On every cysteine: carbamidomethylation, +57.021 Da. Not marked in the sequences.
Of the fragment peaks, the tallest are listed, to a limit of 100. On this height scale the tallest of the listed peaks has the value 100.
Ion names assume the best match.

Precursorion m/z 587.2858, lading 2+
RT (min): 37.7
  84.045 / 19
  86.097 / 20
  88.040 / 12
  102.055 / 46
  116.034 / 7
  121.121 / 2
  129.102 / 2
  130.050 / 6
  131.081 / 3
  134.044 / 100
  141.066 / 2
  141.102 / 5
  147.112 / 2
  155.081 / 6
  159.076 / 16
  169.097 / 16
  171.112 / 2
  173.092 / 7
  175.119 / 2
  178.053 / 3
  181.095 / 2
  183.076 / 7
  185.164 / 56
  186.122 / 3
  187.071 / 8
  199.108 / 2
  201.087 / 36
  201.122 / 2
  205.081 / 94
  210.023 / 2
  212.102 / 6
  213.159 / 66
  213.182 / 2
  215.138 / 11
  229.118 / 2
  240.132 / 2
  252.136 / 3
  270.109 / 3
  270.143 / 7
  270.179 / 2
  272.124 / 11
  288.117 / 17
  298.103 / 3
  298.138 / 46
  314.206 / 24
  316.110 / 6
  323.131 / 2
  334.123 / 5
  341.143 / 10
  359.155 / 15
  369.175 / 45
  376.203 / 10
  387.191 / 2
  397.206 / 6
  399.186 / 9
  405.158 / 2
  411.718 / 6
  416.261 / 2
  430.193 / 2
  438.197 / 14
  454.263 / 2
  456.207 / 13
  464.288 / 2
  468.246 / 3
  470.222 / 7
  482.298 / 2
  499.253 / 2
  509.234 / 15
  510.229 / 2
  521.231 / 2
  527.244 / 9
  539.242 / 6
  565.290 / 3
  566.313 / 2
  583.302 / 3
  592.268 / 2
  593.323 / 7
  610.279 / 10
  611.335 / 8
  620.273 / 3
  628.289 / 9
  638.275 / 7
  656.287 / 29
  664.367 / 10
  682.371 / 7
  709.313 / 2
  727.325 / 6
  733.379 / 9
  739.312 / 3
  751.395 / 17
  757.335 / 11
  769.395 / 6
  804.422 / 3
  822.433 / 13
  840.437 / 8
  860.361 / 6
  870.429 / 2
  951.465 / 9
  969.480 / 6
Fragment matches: [(134.044, "y1"), (205.081, "y2"), (334.123, "y3"), (405.158, "y4"), (860.361, "y9"), (213.159, "b2"), (314.206, "b3"), (482.298, "b5"), (611.335, "b6"), (682.371, "b7"), (769.395, "b8"), (840.437, "b9"), (969.480, "b10"), (116.034, "y1-H2O"), (187.071, "y2-H2O"), (316.110, "y3-H2O"), (464.288, "b5-H2O"), (593.323, "b6-H2O"), (664.367, "b7-H2O"), (751.395, "b8-H2O"), (822.433, "b9-H2O"), (951.465, "b10-H2O"), (185.164, "a2"), (131.081, "internal AS-CO"), (141.066, "internal AS-H2O"), (141.102, "internal PA-CO"), (159.076, "internal AS"), (169.097, "internal PA"), (171.112, "internal TP-CO"), (173.092, "internal AE-CO"), (181.095, "internal TP-H2O"), (183.076, "internal AE-H2O"), (199.108, "internal TP"), (201.087, "internal AE"), (215.138, "internal LT"), (270.109, "internal EAS-H2O"), (270.143, "internal TPA"), (272.124, "internal AEA"), (288.117, "internal EAS"), (298.138, "internal PAE"), (359.155, "internal AEAS"), (369.175, "internal PAEA"), (399.186, "internal TPAE"), (456.207, "internal PAEAS"), (527.244, "internal PAEASA"), (84.045, "immonium E-H2O"), (86.097, "immonium L/I"), (88.040, "immonium D"), (102.055, "immonium E")]
What it could be:
1) VLTPAEASAEAD [99%]
Molecular formula: C49H80N12O21
Mass error: +0.8 ppm
Share of listed intensity explained: 78%
Order not shown by the fragments: V1-L2, P4-A5

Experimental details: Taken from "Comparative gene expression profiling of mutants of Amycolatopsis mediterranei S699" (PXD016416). The specimen is from Amycolatopsis mediterranei S699. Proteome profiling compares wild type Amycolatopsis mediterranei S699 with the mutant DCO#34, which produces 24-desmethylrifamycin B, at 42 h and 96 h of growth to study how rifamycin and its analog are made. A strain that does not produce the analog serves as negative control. Sample details: material: cells. Enzyme: trypsin. MS used: Q Exactive.